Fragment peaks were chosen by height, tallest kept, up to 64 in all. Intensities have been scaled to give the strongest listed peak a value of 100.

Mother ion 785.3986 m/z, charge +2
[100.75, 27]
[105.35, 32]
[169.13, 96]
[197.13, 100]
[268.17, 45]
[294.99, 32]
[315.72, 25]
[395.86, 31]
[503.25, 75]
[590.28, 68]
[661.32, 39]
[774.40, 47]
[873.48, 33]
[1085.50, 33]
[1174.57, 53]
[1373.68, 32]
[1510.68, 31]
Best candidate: PVAQGEDVIASPSDGK [firm, 99%]
Elemental formula: C66H108N18O26
Precursor mass error: +9.2 ppm
Backbone bonds with an ion: 8 of 15
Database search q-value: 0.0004
Source protein: Phosphatidylserine decarboxylase proenzyme 1, mitochondrial (PSD1, P39006)
Position in protein: 197-212
Organism: Saccharomyces cerevisiae
Measured neutral mass: 1568.783 Da
Order not fixed by the main ion series: P1-V2, G5-D7, P12-K16
Marked peaks: {"169.13": "a2", "197.13": "b2", "268.17": "b3", "503.25": "y5", "590.28": "y6", "661.32": "y7", "774.40": "y8", "873.48": "y9", "1174.57": "y12", "1373.68": "y14"}

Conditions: Sample source (organism): Saccharomyces cerevisiae. Sample conditions: material: mitochondria; genotype: wild type; method: Orbitrap Exploris 480, DDA positive mode. The digest was prepared with trypsin. The data were collected using HCD fragmentation.